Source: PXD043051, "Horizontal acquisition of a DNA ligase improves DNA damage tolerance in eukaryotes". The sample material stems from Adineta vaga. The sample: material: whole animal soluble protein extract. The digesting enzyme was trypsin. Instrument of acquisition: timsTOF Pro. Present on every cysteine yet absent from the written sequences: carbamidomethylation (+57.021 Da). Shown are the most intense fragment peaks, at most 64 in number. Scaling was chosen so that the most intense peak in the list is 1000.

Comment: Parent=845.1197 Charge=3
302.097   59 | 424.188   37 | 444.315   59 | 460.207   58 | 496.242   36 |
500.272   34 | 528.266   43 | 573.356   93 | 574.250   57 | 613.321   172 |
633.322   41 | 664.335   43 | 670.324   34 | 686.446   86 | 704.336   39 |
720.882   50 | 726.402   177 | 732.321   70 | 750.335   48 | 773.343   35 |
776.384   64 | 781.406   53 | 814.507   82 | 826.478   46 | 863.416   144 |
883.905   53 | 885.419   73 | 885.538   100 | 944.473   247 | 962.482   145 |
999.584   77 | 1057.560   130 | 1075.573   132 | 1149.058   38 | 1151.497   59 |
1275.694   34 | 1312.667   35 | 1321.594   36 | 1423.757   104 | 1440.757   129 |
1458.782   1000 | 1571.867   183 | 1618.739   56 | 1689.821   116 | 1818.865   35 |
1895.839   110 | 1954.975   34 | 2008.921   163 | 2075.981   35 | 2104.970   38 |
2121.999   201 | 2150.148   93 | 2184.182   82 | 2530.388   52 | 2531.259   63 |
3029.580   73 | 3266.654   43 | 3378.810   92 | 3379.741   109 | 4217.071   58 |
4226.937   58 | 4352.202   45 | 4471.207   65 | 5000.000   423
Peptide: YSVPDSTLVIPSSSTNAQLEAILK
How sure: strong, 90%
Elemental formula: C112H185N27O39
Calculated monoisotopic mass: 2532.3323 Da
Error: +2.0 ppm
Matched intensity: 50%
Bonds covered: 11 of 23
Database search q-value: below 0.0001
Order taken from the database: Y1-V3, P4-T7, P11-T15, A21-K24
Annotation: y4 = 444.315; int. PSSST = 460.207; y5 = 573.356; int. PSSSTN = 574.250; int. PDSTLV = 613.321; y6 = 686.446; y14-H2O++ = 720.882; b7-H2O = 732.321; b7 = 750.335; y7 = 814.507; b8 = 863.416; y8 = 885.538; b9-H2O = 944.473; b9 = 962.482; y9 = 999.584; b10-H2O = 1057.560; b10 = 1075.573; y14-H2O = 1440.757; y14 = 1458.782; y15 = 1571.867; y21 = 2184.182